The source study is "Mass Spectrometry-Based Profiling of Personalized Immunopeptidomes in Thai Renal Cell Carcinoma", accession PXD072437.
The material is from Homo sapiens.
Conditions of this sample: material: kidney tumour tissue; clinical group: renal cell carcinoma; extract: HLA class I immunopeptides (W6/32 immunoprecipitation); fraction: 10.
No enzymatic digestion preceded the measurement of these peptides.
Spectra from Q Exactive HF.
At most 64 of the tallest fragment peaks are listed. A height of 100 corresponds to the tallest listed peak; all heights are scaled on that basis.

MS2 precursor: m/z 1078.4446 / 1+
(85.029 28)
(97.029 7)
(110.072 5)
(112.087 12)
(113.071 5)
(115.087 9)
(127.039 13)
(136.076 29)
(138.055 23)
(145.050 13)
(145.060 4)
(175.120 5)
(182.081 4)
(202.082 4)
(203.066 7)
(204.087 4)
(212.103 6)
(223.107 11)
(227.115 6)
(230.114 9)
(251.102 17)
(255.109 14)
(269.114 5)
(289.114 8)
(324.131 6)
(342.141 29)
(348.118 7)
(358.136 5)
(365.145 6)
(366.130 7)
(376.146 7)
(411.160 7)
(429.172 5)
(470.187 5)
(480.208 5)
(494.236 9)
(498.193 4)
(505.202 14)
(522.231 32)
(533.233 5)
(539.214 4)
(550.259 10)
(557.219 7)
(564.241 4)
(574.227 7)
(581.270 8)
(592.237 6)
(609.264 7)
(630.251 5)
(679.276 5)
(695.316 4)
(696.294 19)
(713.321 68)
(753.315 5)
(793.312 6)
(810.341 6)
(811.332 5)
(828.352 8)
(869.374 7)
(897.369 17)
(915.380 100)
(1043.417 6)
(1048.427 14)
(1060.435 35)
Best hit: YSDRSSGGSY [firm, 99%]
Formula: C44H63N13O19
Intensity explained: 61%
Bond coverage: 9 of 9
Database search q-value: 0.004
From protein: Cold-inducible RNA-binding protein (CIRBP, Q14011)
Position in protein: 151-160
Observed mass: 1077.437 Da
Order not fixed by the main ion series: none
Interpreted peaks: 182.081: y1 +Y, 269.114: y2 +S, 470.187: y5 +SGG, 557.219: y6 +S, 713.321: y7 +R, 828.352: y8 +D, 915.380: y9 +S, 251.102: b2 +YS, 366.130: b3 +D, 522.231: b4 +R, 609.264: b5 +S, 696.294: b6 +S, 753.315: b7 +G, 810.341: b8 +G, 897.369: b9 +S, 365.145: y4-H2O, 539.214: y6-H2O, 695.316: y7-H2O, 592.237: b5-NH3, 793.312: b8-NH3, 223.107: a2, 494.236: a4, 581.270: a5, 869.374: a9, 1060.435: prec-H2O, 145.060: internal SG, 202.082: internal SGG, 203.066: internal SD, 289.114: internal SSGG, 112.087: imm(R-NH3), 136.076: imm(Y)